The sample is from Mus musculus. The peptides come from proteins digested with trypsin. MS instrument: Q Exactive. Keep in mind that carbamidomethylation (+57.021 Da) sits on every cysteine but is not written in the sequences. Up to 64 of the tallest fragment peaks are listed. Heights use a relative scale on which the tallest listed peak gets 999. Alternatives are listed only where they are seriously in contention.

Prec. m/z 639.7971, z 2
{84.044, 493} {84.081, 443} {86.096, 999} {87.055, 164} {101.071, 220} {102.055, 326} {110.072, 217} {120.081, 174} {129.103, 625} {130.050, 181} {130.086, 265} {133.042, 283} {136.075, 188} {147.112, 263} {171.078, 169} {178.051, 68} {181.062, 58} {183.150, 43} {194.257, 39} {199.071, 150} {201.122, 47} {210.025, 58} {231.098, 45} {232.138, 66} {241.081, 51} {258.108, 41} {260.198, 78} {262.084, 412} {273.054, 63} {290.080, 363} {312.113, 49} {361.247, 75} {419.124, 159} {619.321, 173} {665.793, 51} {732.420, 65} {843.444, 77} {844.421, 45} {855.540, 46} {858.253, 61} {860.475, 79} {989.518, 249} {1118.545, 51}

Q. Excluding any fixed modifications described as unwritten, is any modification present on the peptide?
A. None to report.

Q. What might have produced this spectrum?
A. CEEQLEETIK, probability 0.99

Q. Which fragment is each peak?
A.
84.044 imm(E-18)
84.081 imm(K-17)
86.096 imm(L/I)
101.071 imm(Q)
102.055 imm(E)
129.103 y1-18
130.086 y1-17
133.042 a1
147.112 y1
231.098 internal-ET
258.108 internal-EQ
260.198 y2
262.084 a2
290.080 b2
361.247 y3
419.124 b3
619.321 y5
732.420 y6
843.444 y7-17
860.475 y7
989.518 y8
1118.545 y9

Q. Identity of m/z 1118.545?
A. m/z 1118.545 = y9; the last 9 residues (EEQLEETIK), charge 1+.

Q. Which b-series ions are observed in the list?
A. b2 and b3.

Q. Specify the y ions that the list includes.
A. y1, y2, y3, y5, y6, y7, y8 and y9.

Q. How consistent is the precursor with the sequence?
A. Computed m/z 639.7977, giving -1.0 ppm error.